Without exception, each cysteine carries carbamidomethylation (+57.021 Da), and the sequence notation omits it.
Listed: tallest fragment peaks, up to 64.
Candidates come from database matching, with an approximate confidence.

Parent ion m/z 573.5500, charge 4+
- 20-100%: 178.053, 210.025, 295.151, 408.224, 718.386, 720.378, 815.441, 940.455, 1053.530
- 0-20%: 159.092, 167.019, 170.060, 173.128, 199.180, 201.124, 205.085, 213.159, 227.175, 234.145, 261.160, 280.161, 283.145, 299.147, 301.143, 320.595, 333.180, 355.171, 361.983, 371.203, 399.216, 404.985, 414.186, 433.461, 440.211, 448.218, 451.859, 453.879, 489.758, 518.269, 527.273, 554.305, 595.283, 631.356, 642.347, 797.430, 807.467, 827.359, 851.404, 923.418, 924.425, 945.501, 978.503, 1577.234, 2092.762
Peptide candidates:
1) WDAKPNDIIIFYPSLFHSK, very strong
Explained intensity: 51% | Backbone bonds with an ion: 10 of 18 | From protein: Probable protein disulfide-isomerase A4 (C14B9.2, P34329) | Location: 318-336 | Measured neutral mass: 2290.171 Da | Stretches of unproven order: W1-D7, I10-F11, S18-K19
Ions assigned:
815.44  y7+
408.22  y7++
940.46  b8+
1053.53  b9+
718.39  y6+
631.36  y5+
527.27  b9++
797.43  y7-H2O+
827.36  b7+
159.09  W immonium
371.20  y3+
978.50  y8+
518.27  y4+
924.43  b8-NH3+ M+1
923.42  b8-NH3+
440.21  int(PNDI)
173.13  int(SL-CO)
227.18  int(II)
201.12  int(SL)
199.18  int(II-CO)
234.15  y2+
399.22  y7-H2O++
489.76  y8++
261.16  int(IF)
414.19  b7++

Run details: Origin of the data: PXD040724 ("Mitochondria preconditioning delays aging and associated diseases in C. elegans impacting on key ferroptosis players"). The sample comes from Caenorhabditis elegans. Sample details: material: whole worms; extract: tryptic digest of worm lysate. Proteolysis: trypsin. The experiment used Q Exactive as its mass spectrometer.